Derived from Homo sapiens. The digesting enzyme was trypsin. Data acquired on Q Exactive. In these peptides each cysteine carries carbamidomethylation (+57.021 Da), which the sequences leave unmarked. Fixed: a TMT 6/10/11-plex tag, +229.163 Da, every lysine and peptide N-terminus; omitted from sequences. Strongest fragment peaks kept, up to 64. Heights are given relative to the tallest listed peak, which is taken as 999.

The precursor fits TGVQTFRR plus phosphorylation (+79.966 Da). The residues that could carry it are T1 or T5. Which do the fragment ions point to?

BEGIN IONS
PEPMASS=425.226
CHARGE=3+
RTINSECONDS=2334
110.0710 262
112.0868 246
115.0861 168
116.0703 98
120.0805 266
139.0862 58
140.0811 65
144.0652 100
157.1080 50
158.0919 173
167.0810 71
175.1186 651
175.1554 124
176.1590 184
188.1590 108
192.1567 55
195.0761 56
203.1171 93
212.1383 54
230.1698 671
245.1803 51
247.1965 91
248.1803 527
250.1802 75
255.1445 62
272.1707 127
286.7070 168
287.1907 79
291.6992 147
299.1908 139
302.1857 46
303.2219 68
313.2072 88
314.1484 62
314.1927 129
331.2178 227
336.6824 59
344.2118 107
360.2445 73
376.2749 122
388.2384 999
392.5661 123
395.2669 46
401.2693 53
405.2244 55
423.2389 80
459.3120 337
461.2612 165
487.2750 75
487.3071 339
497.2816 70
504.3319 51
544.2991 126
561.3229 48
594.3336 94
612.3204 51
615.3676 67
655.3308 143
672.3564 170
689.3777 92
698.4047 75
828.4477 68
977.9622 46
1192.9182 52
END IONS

With the modification at T5, the peptide reads TGVQT[Phospho]FRR. The observation of b2 at 388.2384, b3 at 487.3071 and b4 at 615.3676 is consistent with T5 and inconsistent with T1.

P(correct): 99%
Peak assignments: [(388.2384, "b2"), (230.1698, "cleaved tag"), (175.1186, "y1"), (487.3071, "b3"), (459.3120, "a3"), (120.0805, "immonium F"), (112.0868, "immonium R-NH3"), (331.2178, "b1"), (158.0919, "y1-NH3"), (461.2612, "y3-NH3"), (314.1927, "y2-NH3"), (392.5661, "parent-H3PO4^3+"), (689.3777, "y5-H3PO4"), (313.2072, "y2-H2O"), (423.2389, "y7-H3PO4^2+"), (698.4047, "b5-H3PO4"), (360.2445, "a2"), (303.2219, "a1"), (615.3676, "b4"), (157.1080, "y1-H2O"), (561.3229, "y4-H3PO4")]